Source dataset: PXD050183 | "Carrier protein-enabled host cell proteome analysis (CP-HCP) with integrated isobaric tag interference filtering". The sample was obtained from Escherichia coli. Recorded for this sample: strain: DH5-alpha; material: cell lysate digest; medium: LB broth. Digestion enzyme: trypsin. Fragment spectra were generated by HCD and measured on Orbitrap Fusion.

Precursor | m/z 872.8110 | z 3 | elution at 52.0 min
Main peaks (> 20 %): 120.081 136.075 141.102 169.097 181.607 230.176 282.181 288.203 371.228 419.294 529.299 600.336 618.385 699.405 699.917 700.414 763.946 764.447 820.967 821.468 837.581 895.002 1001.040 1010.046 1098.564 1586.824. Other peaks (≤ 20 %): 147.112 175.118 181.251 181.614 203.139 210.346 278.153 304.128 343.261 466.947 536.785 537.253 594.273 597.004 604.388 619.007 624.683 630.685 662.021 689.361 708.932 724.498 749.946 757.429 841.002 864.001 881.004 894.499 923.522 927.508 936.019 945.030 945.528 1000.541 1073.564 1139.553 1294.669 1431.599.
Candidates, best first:
1. [+229.1629]-HK[+229.1629]IPTAEYQNFTEVEPALA | 0.99
Mods: a TMT 6/10/11-plex tag on the N-terminus and a TMT 6/10/11-plex tag on K2
Calculated monoisotopic mass: 2615.4001 Da
Precursor error: +4.2 ppm
Explained intensity: 44%
Protein's organism: Escherichia coli
Cleavage: one end was not made by the enzyme
Order taken from the database: H1-K2, P4-E7, E13-E15, P16-A17, L18-A19
Fragment assignments: 203.139 y_2, 371.228 y_4, 724.498 b_2, 837.581 b_3, 419.294 b_3++, 618.385 b_7++, 699.917 b_8++, 763.946 b_9++, 820.967 b_10++, 894.499 b_11++, 945.030 b_12++, 936.019 b_12-H2O++, 1000.541 b_13-H2O++, 1001.040 b_13-NH3++, 120.081 imm F, 136.075 imm Y, 700.414 b_8++ isotope, 764.447 b_9++ isotope, 821.468 b_10++ isotope, 945.528 b_12++ isotope